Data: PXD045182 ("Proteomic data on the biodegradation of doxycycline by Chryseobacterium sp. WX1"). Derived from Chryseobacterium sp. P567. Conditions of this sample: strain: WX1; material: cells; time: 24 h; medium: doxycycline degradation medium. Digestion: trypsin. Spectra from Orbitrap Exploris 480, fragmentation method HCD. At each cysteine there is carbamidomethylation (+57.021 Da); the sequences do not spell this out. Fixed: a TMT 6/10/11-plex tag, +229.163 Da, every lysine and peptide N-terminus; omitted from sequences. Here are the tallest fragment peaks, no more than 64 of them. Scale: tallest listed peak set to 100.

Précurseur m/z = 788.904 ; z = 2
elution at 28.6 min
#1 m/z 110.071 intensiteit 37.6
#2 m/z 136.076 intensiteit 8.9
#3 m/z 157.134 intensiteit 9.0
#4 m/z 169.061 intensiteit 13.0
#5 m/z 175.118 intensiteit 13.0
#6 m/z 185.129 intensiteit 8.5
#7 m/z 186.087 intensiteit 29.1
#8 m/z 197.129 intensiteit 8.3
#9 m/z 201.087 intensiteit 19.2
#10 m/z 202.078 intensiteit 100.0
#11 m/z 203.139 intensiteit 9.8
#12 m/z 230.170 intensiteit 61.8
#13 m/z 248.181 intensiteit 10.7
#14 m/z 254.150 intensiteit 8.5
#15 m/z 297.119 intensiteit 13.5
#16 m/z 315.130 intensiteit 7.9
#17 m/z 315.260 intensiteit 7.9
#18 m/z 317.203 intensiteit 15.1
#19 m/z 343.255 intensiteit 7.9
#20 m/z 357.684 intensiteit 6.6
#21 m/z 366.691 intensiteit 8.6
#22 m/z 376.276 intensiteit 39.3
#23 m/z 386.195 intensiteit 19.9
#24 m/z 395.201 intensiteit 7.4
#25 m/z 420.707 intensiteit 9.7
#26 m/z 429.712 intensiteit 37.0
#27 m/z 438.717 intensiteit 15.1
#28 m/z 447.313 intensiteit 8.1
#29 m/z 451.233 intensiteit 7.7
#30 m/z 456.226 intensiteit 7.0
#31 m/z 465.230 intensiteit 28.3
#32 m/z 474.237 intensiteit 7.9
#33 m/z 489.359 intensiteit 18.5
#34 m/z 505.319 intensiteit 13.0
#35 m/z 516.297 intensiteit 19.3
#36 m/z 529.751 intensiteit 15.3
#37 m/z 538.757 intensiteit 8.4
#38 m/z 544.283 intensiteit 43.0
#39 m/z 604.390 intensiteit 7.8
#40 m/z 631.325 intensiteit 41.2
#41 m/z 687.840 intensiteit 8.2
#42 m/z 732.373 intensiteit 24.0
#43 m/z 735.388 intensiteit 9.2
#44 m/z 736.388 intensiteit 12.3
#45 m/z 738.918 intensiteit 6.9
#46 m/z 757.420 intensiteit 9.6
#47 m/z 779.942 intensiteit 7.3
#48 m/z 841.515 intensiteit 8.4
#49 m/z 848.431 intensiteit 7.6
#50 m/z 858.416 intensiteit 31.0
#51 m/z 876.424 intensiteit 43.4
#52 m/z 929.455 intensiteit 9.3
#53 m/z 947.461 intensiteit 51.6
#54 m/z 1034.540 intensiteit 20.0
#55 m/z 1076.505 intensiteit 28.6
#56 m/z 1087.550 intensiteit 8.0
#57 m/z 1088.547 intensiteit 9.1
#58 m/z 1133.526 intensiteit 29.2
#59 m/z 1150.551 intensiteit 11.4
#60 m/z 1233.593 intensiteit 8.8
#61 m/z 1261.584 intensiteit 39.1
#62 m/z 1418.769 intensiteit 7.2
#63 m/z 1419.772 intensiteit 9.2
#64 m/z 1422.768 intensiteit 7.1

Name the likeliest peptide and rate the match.
SAQDTGSAEGQIAL, very strong, 99%

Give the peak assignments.
230.170 is whole tag; 947.461 is b8; 876.424 is b7; 631.325 is b4; 1261.584 is b11; 858.416 is b7-H2O; 1133.526 is b10; 1076.505 is b9; 732.373 is b5; 516.297 is b3; 317.203 is b1; 203.139 is y2; 929.455 is b8-H2O; 1233.593 is a11; 185.129 is y2-H2O; 315.130 is int AQD; 848.431 is a7

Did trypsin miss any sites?
Missed cleavages: none.

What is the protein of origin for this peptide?
Small ribosomal subunit protein uS15 (rpsO, A0A4U8VU23, Chryseobacterium indologenes), residues 18 to 31; it is shared, with other genes numbering 1.

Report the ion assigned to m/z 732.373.
m/z 732.373 is labelled b5, which refers to the first 5 residues (SAQDT), charge 1+.